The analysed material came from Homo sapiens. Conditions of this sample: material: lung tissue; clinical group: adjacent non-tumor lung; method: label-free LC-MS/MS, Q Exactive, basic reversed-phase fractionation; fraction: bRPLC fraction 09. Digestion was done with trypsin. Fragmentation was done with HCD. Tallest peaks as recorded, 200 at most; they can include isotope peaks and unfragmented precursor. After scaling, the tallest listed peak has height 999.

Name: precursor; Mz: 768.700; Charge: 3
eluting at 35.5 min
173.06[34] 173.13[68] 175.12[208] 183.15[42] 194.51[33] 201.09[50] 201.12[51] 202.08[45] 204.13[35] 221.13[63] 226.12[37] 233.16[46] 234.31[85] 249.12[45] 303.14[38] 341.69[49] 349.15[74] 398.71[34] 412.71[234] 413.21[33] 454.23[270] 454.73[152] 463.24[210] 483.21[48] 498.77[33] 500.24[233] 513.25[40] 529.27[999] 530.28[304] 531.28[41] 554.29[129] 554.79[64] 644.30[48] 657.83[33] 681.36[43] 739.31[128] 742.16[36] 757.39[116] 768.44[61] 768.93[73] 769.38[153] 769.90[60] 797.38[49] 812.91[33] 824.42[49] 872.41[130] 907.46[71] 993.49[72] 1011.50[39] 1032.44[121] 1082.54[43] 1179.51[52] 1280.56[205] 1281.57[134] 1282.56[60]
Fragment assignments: 529.27 -> y4, 530.28 -> y4 M+1, 454.23 -> b7-H2O(2+), 412.71 -> b6(2+), 500.24 -> b3, 463.24 -> b7(2+), 175.12 -> y1, 1280.56 -> y10, 454.73 -> b7-H2O(2+) M+1, 1281.57 -> y10 M+1, 872.41 -> y7, 554.29 -> b9-H2O(2+), 1032.44 -> y8, 757.39 -> y6, 907.46 -> b7-H2O, 173.13 -> int(TV-CO), 554.79 -> b9-NH3(2+), 221.13 -> int(TF-CO), 1179.51 -> y9, 201.12 -> int(TV), 824.42 -> b6, 644.30 -> y5, 483.21 -> b3-NH3, 249.12 -> int(TF), 531.28 -> y4 M+2, 226.12 -> int(PQ), 413.21 -> b6(2+) M+1
Matches:
1. (+43.01)-RHYPLNTVTFC(+57.02)DLDPQER - very high
Molecular formula: C99H150N30O32S
Calculated monoisotopic mass: 2303.0753 Da
Protein match: Tensin-1 (TNS1, Q9HBL0)